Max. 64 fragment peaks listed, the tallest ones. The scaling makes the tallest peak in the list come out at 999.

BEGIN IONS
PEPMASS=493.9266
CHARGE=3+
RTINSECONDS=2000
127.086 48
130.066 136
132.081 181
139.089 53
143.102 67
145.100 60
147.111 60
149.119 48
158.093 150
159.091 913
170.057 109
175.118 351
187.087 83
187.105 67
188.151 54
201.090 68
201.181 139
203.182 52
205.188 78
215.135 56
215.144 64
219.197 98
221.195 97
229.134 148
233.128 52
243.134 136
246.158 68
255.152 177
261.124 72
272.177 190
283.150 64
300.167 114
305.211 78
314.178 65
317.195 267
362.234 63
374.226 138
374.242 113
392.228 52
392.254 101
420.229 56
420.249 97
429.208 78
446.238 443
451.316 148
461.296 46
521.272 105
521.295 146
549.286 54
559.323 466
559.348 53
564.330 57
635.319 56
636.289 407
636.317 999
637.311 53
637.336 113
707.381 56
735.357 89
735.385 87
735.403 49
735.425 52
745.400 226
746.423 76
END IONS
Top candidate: [+304.2054]-SEDVWLEAAR 99%
Modifications: an iTRAQ 8-plex tag on the N-terminus; Precursor mass error: -6.2 ppm; Explained intensity: 51%; Bonds covered: 8 of 9; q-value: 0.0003; Order not fixed by the main ion series: S1-E2
What each peak is:
175.118  y1
246.158  y2
317.195  y3
446.238  y4
559.323  y5
745.400  y6
521.295  b2
636.317  b3
735.385  b4
158.093  y1-NH3
229.134  y2-NH3
300.167  y3-NH3
429.208  y4-NH3
243.134  int. LE
159.091  imm. W

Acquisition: This sample is of Felis catus origin. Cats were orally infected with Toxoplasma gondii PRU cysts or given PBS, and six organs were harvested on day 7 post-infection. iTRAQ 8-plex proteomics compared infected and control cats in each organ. Conditions of this sample: time: 7 days post-infection. Digestion: trypsin. The instrument used was TripleTOF 5600.